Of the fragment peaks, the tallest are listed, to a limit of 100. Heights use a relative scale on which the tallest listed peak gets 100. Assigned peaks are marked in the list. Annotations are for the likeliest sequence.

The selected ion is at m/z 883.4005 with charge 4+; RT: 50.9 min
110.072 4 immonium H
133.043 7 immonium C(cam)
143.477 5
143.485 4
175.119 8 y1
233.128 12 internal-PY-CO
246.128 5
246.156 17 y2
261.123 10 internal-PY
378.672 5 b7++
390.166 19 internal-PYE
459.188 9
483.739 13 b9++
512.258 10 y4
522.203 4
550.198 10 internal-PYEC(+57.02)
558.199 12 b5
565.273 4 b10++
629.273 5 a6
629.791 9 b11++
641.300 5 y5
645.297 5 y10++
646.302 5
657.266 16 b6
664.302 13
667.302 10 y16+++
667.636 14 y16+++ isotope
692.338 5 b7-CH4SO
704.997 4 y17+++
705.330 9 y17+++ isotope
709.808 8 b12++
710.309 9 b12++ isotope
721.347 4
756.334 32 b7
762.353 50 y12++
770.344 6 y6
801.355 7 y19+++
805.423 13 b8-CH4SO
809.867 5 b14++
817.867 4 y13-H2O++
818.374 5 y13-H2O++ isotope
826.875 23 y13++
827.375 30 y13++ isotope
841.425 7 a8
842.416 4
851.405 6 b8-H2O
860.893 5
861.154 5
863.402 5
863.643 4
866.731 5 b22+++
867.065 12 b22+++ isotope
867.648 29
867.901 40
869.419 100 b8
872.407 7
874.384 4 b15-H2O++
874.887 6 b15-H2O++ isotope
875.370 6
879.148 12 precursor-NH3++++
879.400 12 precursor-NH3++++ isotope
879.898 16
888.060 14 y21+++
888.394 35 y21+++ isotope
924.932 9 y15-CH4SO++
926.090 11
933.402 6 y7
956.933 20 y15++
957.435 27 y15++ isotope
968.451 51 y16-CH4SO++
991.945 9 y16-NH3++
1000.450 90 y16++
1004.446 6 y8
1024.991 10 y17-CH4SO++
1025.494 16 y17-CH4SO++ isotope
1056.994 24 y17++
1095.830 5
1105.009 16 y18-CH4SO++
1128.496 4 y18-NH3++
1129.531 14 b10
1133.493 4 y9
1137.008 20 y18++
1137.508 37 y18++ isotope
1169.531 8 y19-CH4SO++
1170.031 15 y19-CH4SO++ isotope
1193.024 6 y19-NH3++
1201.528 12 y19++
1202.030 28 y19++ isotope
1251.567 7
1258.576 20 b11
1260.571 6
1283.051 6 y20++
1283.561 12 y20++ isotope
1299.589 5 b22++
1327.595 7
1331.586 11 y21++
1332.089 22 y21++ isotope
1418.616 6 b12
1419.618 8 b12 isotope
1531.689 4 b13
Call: M(+15.99)TDGHVVLPYEC(+57.02)ISM(+15.99)IEPHREAYEEHEAR (almost certain)
Modifications: oxidation on M1, carbamidomethylation on C12 and oxidation on M15
Formula: C150H228N42O51S3
Theoretical neutral mass: 3529.5701 Da
Precursor mass error: +0.8 ppm
Explained intensity: 85%
Cleavages seen: 21 of 28
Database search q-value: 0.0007
Organism: Caenorhabditis elegans
Order not fixed by the main ion series: M1-H5, M15-I16, P18-H19, H26-E27

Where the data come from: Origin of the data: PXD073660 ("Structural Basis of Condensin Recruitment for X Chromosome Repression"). Organism: Caenorhabditis elegans. The sample: treatment: BS3 cross-linking; dose: 0.5 mM BS3; extract: in-gel trypsin digest of cross-linked bands. Digestion protease: trypsin. Recorded on Orbitrap Ascend.